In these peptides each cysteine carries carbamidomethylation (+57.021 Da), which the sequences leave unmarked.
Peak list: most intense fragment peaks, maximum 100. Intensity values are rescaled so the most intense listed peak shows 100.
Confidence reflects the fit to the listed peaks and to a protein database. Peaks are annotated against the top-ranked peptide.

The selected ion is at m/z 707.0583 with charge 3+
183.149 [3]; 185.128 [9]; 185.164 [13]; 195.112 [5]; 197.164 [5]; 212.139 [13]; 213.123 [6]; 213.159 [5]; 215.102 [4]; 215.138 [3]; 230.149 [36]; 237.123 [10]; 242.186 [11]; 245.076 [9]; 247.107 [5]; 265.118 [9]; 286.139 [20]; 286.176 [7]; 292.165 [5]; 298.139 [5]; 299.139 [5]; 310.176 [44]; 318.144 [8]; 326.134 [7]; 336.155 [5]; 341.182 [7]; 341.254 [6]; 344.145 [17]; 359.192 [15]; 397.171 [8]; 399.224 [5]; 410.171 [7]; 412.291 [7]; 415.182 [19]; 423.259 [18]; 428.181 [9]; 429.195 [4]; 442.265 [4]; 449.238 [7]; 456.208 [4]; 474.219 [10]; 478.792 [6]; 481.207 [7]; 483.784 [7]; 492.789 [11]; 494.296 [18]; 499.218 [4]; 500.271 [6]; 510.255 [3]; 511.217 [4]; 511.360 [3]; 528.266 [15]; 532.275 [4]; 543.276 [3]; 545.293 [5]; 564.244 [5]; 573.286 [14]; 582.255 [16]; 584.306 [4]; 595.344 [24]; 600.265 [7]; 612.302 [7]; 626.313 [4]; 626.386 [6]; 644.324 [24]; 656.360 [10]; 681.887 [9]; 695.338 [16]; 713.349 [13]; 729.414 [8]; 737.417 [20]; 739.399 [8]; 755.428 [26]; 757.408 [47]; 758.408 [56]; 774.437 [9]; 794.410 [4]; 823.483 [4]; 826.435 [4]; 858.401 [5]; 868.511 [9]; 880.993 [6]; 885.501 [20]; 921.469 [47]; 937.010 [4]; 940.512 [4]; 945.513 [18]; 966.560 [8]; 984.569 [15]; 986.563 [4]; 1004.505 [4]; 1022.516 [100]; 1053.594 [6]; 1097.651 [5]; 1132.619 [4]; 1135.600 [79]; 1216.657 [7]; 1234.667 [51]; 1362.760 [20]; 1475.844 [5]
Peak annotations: 310.176 = y2 +YK | 423.259 = y3 +L | 494.296 = y4 +A | 595.344 = y5 +T | 758.408 = y6 +Y | 921.469 = y7 +Y | 1022.516 = y8 +T | 1135.600 = y9 +I | 1234.667 = y10 +V | 1362.760 = y11 +K | 681.887 = y11²⁺ | 1475.844 = y12 +L | 823.483 = y14²⁺ +VA | 880.993 = y15²⁺ +D | 945.513 = y16²⁺ +E | 230.149 = b2 +TK | 359.192 = b3 +E | 474.219 = b4 +D | 573.286 = b5 +V | 644.324 = b6 +A | 757.408 = b7 +L | 885.501 = b8 +K | 984.569 = b9 +V | 492.789 = b9²⁺ | 1097.651 = b10 +I | 292.165 = y2-H2O | 1004.505 = y8-H2O | 1216.657 = y10-H2O | 212.139 = b2-H2O | 213.123 = b2-NH3 | 341.182 = b3-H2O | 456.208 = b4-H2O | 626.313 = b6-H2O | 739.399 = b7-H2O | 966.560 = b9-H2O | 483.784 = b9-H2O²⁺ | 545.293 = a5 | 729.414 = a7 | 185.128 = int. AL | 185.164 = int. VI-CO | 213.159 = int. VI | 215.102 = int. DV | 215.138 = int. IT | 237.123 = int. TY-CO | 242.186 = int. LK | 245.076 = int. ED | 247.107 = int. TY-H2O | 265.118 = int. TY | 286.139 = int. DVA | 286.176 = int. TAL | 318.144 = int. YTA-H2O | 326.134 = int. EDV-H2O | 336.155 = int. YTA | 341.254 = int. LKV | 344.145 = int. EDV | 399.224 = int. DVAL | 410.171 = int. TYY-H2O | 412.291 = int. VALK | 415.182 = int. EDVA | 428.181 = int. TYY | 449.238 = int. YTAL | 499.218 = int. YYTA
First choice: TKEDVALKVITYYTALYK
Est. probability: 0.99
Mods: none
Formula: C100H159N21O29
Monoisotopic mass: 2118.1613 Da
Matched intensity: 78%
Source protein: Outer membrane efflux protein (Fjoh_4902, A5FA64)
Location: 137-154
Species: Flavobacterium johnsoniae
Measured neutral mass: 2118.153 Da
Residues whose order the peaks leave open: T1-K2, Y17-K18

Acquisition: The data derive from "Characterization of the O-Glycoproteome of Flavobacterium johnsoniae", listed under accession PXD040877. The sample was taken from Flavobacterium johnsoniae UW101. Cells fractionated into membrane, soluble and culture fluid; SDS-PAGE, 12 gel bands excised, in-gel trypsin digestion; label-free LC-MS/MS on Orbitrap Fusion Lumos. The sample: strain: UW101; extract: SDS-PAGE gel bands, trypsin digest. Enzymatic digestion was performed using trypsin. Run on Orbitrap Fusion Lumos.